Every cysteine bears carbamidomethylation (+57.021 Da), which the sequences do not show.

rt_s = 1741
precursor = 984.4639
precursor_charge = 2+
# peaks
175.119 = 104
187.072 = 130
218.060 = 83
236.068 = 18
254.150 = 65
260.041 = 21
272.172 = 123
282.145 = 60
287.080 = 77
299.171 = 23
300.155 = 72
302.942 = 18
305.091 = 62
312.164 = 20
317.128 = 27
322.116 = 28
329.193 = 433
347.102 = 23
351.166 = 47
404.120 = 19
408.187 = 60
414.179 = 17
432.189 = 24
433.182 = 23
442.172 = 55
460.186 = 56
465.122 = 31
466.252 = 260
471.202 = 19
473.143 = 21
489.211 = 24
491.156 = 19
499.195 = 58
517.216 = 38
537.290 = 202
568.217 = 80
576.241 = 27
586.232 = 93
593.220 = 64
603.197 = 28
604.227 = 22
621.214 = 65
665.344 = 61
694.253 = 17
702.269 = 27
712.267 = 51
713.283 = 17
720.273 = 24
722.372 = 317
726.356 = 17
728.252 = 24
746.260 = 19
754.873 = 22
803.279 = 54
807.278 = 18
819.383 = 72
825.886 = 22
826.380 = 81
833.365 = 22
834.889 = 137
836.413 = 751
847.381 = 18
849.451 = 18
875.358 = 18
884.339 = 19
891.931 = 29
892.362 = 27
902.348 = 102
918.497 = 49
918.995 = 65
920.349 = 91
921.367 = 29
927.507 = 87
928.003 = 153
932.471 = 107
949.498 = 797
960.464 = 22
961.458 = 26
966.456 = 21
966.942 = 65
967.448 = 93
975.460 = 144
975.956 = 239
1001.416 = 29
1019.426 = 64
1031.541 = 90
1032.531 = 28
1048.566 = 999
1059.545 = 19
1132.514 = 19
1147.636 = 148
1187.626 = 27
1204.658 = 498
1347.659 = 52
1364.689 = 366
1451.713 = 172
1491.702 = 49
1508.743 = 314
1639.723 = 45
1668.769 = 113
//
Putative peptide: EGICGSCGVVINGQAHGPR
Match confidence: 0.99
Also possible: n/a
Calculated monoisotopic mass: 1966.9102 Da; Explained intensity: 81%; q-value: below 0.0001; Protein match: Succinate dehydrogenase iron-sulfur protein (sdhB, Q0RE26); Location: 60-78; Neutral mass: 1966.913 Da; Stretches of unproven order: E1-G2
Peak identities: 1048.566: y(10), 949.498: y(9), 836.413: y(8), 1204.658: y(12), 329.193: y(3), 1364.689: y(13), 722.372: y(7), 1508.743: y(15), 466.252: y(4), 975.956: precursor-NH3(2+), 537.290: y(5), 1451.713: y(14), 1147.636: y(11), 975.460: precursor-H2O(2+), 834.889: y(16)(2+), 187.072: b(2), 272.172: y(2), 1668.769: y(16), 932.471: y(9)-NH3, 175.119: y(1), 902.348: b(9)-H2O, 586.232: b(6)-H2O, 1031.541: y(10)-NH3, 218.060: internal CG, 826.380: y(16)-NH3(2+), 287.080: internal CGS-H2O, 819.383: y(8)-NH3, 300.155: b(3), 1019.426: b(10), 305.091: internal CGS, 665.344: y(6), 282.145: b(3)-H2O, 499.195: b(5)-H2O, 460.186: b(4), 442.172: b(4)-H2O, 803.279: b(8)-H2O, 1347.659: y(13)-NH3, 1491.702: y(15)-NH3, 1639.723: b(16), 465.122: internal CGSC, 1001.416: b(10)-H2O, 317.128: internal CGV, 1187.626: y(12)-NH3, 432.189: a(4), 825.886: y(16)-H2O(2+), 754.873: y(15)(2+), 312.164: y(3)-NH3, 1132.514: b(11), 746.260: b(7)-H2O, 726.356: y(14)(2+)

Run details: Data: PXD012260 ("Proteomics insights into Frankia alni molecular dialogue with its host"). The biological material was derived from Frankia alni ACN14a. Sample conditions: strain: ACN14a. Proteins were subjected to digestion with trypsin. MS/MS acquired on Q Exactive.